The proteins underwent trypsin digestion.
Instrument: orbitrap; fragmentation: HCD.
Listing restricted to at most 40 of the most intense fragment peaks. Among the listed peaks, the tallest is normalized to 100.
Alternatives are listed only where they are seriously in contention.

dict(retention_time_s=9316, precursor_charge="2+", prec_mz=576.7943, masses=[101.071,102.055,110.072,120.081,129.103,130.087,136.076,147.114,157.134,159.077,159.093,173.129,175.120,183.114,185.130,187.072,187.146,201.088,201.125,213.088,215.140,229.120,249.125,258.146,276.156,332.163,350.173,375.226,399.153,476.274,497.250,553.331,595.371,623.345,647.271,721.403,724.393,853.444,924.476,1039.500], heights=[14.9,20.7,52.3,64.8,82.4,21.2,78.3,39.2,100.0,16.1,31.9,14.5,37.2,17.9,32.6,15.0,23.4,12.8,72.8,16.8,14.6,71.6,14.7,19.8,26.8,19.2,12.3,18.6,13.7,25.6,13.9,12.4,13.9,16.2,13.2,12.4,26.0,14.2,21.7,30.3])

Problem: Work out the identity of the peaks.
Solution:
mz,ion
102.055,immonium E
120.081,immonium F
129.103,y1-H2O
130.087,y1-NH3
147.114,y1
201.125,a2
229.120,b2
258.146,y2-H2O
276.156,y2
332.163,int TFT-H2O
350.173,int TFT
375.226,y3
476.274,y4
623.345,y5
724.393,y6
924.476,y8
1039.500,y9

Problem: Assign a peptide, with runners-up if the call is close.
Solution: IDAETFTVEK (confidence 99%)

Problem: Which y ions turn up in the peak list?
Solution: y1, y2, y3, y4, y5, y6, y8 and y9.